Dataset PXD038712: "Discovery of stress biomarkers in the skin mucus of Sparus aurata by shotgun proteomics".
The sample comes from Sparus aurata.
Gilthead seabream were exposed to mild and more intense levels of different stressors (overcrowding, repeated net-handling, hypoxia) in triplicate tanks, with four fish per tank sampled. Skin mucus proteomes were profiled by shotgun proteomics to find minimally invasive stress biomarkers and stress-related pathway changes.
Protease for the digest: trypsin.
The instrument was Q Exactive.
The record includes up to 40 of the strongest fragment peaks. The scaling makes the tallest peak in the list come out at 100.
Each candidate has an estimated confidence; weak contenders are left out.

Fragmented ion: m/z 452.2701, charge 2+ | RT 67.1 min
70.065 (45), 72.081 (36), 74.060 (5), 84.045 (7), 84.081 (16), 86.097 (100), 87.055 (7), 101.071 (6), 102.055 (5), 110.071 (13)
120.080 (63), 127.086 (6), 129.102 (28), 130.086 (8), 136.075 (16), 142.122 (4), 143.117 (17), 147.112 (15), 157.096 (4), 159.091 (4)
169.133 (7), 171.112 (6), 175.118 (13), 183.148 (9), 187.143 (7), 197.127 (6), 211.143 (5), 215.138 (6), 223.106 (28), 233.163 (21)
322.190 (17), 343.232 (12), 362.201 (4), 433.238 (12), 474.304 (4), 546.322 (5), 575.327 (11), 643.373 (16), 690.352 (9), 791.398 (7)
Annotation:
imm(P) 70.065
imm(K-NH3) 84.081
imm(L/I) 86.097
imm(F) 120.080
y1-H2O 129.102
y1-NH3 130.086
y1 147.112
PL-CO internal 183.148
PL internal 211.143
a2 233.163
y7^2 322.190
y4 362.201
y5 433.238
y6 546.322
y7 643.373
What it could be:
* LFPLAAGSK, probability 99%
Modifications: none; Elemental formula: C43H70N10O11; Calculated monoisotopic mass: 902.5226 Da; Precursor mass error: +3.4 ppm; Cleavages seen: 5 of 8; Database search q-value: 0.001; Neutral mass: 902.526 Da